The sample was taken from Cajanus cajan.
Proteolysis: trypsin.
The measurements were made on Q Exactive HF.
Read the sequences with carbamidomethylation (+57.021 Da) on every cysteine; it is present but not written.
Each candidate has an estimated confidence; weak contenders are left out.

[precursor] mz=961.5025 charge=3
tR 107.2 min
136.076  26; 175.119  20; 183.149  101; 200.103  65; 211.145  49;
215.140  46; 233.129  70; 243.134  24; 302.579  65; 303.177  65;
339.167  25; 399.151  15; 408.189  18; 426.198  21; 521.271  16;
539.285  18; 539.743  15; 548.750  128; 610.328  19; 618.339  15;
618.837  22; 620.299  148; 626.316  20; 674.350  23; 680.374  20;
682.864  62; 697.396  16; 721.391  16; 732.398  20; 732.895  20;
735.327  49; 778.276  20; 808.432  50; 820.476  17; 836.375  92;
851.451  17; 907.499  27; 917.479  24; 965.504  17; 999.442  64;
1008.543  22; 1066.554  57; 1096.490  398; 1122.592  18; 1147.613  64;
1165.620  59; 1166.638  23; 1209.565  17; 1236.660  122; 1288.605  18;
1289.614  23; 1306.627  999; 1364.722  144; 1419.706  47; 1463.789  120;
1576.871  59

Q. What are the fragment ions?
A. {"y1": 175.119, "y2": 303.177, "y5": 620.299, "y6": 735.327, "y7": 836.375, "y8": 999.442, "y9": 1096.490, "y9(2+)": 548.750, "y10": 1209.565, "y11": 1306.627, "y12": 1419.706, "b2": 243.134, "b9": 965.504, "b10": 1066.554, "b11": 1165.620, "b12": 1236.660, "b12(2+)": 618.837, "b13": 1364.722, "b13(2+)": 682.864, "b14": 1463.789, "b14(2+)": 732.398, "b15": 1576.871, "y9-18(2+)": 539.743, "y11-17": 1289.614, "b3-18": 339.167, "b4-18": 426.198, "b5-18": 539.285, "b6-18": 626.316, "b11-18": 1147.613, "b13-17(2+)": 674.350, "a2": 215.140, "IP-28 internal": 183.149, "AQ internal": 200.103, "IP internal": 211.145, "imm. Y": 136.076, "b14(2+) iso1": 732.895}

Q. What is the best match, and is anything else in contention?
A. ELNSLSLAHTVAQVIPLPYTDSTEQR [99%]

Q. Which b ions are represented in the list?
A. b2, b9, b10, b11, b12, b13, b14 and b15.

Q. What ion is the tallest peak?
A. The ion y11 accounts for m/z 1306.627: the last 11 residues (PLPYTDSTEQR), charge 1+.